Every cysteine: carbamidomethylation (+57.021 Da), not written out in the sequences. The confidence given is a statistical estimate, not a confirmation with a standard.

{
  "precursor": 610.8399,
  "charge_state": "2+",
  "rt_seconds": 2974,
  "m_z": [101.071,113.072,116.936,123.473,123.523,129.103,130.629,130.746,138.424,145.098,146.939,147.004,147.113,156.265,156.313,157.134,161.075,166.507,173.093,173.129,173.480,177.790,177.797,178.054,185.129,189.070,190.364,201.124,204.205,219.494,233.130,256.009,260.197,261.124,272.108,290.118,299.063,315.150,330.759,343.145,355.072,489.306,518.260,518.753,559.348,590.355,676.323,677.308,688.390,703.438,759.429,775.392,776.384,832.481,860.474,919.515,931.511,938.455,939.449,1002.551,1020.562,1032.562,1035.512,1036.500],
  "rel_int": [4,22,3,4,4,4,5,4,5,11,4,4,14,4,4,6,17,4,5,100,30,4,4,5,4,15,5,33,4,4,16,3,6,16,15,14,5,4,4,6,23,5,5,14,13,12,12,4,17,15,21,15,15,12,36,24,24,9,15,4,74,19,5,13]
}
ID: TVTSELTQTLK - 99%
PTMs: none; Theoretical neutral mass: 1219.6660 Da; Error: -0.6 ppm; Explained intensity: 37%; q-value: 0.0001; From protein: HDIG domain protein (DVU_1882, Q72AV8); Precursor neutral mass: 1219.665 Da; Order not shown by the fragments: T1-V2, Q8-T9
Fragment ions:
101.071 immonium Q
129.103 y1-H2O
147.113 y1
173.129 a2
201.124 b2
260.197 y2
489.306 y4
590.355 y5
703.438 y6
832.481 y7
919.515 y8
1002.551 y9-H2O
1020.562 y9

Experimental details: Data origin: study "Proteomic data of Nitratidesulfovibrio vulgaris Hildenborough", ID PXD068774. Biological source: Nitratidesulfovibrio vulgaris str. Hildenborough. enzyme=trypsin. Instrument used: Orbitrap Fusion. Fragmentation used: HCD.